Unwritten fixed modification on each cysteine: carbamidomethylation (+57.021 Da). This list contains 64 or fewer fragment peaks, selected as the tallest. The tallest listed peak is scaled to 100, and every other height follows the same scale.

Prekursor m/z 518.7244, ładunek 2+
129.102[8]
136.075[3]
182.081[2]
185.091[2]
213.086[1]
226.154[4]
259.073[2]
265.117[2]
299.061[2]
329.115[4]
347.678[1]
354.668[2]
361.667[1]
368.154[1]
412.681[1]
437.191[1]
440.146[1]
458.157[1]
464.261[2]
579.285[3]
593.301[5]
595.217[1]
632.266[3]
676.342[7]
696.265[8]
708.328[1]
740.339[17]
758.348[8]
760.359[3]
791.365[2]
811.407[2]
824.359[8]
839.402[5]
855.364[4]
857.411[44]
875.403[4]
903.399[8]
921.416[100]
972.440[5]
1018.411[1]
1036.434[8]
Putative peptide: DPKTHEM(+15.99)Y
Estimated probability: 0.99
PTMs: oxidation on M7
Formula: C44H65N11O16S
Calculated monoisotopic mass: 1035.4331 Da
Mass error: +1.1 ppm
Bond coverage: 7 of 7
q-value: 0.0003
Observed mass: 1035.434 Da
Order taken from the database: none
Explained peaks: 136.075 [Y immonium], 182.081 [y1+], 185.091 [a2+], 213.086 [b2+], 226.154 [internal-PK], 265.117 [y2-CH4SO+], 329.115 [y2+], 354.668 [b6++], 368.154 [internal-THE], 412.681 [y6++], 440.146 [y3-H2O+], 458.157 [y3+], 464.261 [internal-PKTH], 579.285 [b5+], 593.301 [internal-PKTHE], 595.217 [y4+], 632.266 [y5-CH4SO+], 696.265 [y5+], 708.328 [b6+], 740.339 [internal-PKTHEM(+15.99)], 760.359 [y6-CH4SO+], 791.365 [b7-CH4SO+], 824.359 [y6+], 855.364 [b7+], 857.411 [y7-CH4SO+], 903.399 [y7-H2O+], 921.416 [y7+], 1036.434 [p+]

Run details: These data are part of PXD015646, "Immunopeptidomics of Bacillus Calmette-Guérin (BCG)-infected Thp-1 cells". Recorded for this sample: organism: Homo sapiens infected with Mycobacterium bovis BCG; strain: THP-1; material: macrophage-like cells (PMA-differentiated); treatment: infection with BCG-GFP; extract: HLA class I-bound peptides (W6/32 immunoprecipitation); fraction: pooled odd HPLC fractions. The peptides were measured without protease digestion. Mass spectrometer: Orbitrap Fusion Lumos.